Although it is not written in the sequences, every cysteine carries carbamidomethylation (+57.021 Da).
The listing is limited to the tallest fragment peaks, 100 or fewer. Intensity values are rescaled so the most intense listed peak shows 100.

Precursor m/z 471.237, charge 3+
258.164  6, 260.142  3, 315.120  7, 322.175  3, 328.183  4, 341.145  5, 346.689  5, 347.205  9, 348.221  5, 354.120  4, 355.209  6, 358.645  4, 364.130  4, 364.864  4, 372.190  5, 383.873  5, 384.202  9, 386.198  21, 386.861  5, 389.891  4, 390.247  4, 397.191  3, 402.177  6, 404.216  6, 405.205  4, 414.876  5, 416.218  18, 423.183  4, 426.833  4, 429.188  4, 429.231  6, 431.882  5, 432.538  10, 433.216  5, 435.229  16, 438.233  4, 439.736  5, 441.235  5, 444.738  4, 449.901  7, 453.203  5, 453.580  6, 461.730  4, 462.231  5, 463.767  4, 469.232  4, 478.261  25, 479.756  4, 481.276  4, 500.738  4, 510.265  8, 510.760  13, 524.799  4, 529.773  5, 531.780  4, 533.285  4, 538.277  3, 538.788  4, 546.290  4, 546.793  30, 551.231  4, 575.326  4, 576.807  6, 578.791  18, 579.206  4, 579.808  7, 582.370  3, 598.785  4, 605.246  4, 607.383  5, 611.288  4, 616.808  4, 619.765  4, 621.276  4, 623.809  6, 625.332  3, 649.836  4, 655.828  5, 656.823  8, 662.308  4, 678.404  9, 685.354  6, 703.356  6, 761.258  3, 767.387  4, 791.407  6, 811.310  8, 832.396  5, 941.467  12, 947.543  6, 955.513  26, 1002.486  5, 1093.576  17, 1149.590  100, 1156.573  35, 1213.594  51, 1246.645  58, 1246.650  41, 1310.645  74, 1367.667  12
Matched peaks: 444.738 (y7 2+), 510.265 (y8 2+ +M), 1156.573 (y9 +H), 578.791 (y9 2+), 386.198 (y9 3+), 1213.594 (y10 +G), 405.205 (y10 3+), 1310.645 (y11 +P), 655.828 (y11 2+), 355.209 (y3-CH4SO), 402.177 (y3-NH3), 955.513 (y8-CH4SO), 1002.486 (y8-NH3), 478.261 (y8-CH4SO 2+), 546.793 (y9-CH4SO 2+), 1149.590 (y10-CH4SO), 598.785 (y10-NH3 2+), 1246.650 (y11-CH4SO), 449.901 (precursor-CH4SO 3+), 423.183 (internal-PGHM)
Proposed sequence: TPGHMEAIRPM[Oxidation]R (high); TPGHM[Oxidation]EAIRPMR (very low)
Too few site-determining ions to place the modification firmly.
Monoisotopic mass: 1410.6860 Da | Share of listed intensity explained: 48% | Taxon: Caulobacter vibrioides | Precursor neutral mass: 1410.689 Da | Order not shown by the fragments: E6-R12

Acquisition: Organism(s): Caulobacter vibrioides NA1000. Recorded for this sample: strain: NA1000; medium: PYE. Enzyme used for proteolysis: trypsin. The instrument in this experiment was timsTOF Pro.